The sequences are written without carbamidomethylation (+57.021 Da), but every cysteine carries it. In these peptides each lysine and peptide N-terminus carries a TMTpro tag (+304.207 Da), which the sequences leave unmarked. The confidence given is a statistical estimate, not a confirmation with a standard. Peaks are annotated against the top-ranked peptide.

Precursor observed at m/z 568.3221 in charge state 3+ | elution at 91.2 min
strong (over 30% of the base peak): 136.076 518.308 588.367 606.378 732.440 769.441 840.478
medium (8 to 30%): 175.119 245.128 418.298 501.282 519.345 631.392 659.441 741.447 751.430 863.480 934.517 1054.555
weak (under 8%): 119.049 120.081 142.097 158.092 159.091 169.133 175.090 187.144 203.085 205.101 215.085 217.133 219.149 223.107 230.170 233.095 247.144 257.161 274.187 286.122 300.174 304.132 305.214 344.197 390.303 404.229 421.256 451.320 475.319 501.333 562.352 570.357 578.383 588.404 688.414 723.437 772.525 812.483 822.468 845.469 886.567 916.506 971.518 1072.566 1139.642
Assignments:
| m/z | ion |
|---|---|
| 175.119 | y1 |
| 274.187 | y2 |
| 421.256 | y3 |
| 518.308 | y4 |
| 631.392 | y5 |
| 732.440 | y6 |
| 863.480 | y7 |
| 934.517 | y8 |
| 418.298 | b1 |
| 519.345 | b2 |
| 606.378 | b3 |
| 769.441 | b4 |
| 840.478 | b5 |
| 971.518 | b6 |
| 1072.566 | b7 |
| 158.092 | y1-NH3 |
| 257.161 | y2-NH3 |
| 404.229 | y3-NH3 |
| 501.282 | y4-NH3 |
| 845.469 | y7-H2O |
| 916.506 | y8-H2O |
| 501.333 | b2-H2O |
| 588.367 | b3-H2O |
| 751.430 | b4-H2O |
| 822.468 | b5-H2O |
| 1054.555 | b7-H2O |
| 390.303 | a1 |
| 578.383 | a3 |
| 741.447 | a4 |
| 812.483 | a5 |
| 175.090 | int. AM-CO |
| 203.085 | int. AM |
| 205.101 | int. MT-CO |
| 215.085 | int. MT-H2O |
| 217.133 | int. PF-CO |
| 219.149 | int. FV-CO |
| 233.095 | int. MT |
| 245.128 | int. PF |
| 247.144 | int. FV |
| 286.122 | int. AMT-H2O |
| 304.132 | int. AMT |
| 344.197 | int. PFV |
| 120.081 | imm F |
| 136.076 | imm Y |
| 305.214 | cleaved tag |
Likeliest peptide: LTSYAMTIPFVR
Assignment confidence: 0.99
Other candidates: -
Chemical formula: C73[13C]7H128N16[15N]2O20S; Theoretical neutral mass: 1701.9449 Da; Intensity explained: 90%; Bond coverage: 11 of 11; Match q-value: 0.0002; Stretches of unproven order: none

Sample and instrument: The sample analysed here came from Rattus norvegicus. The sample: material: hippocampus; time: aged (70 weeks old at start); tmt mix: ethanol gavage and water gavage rats; fraction: 23. The protease here was trypsin. The data come from Q Exactive HF.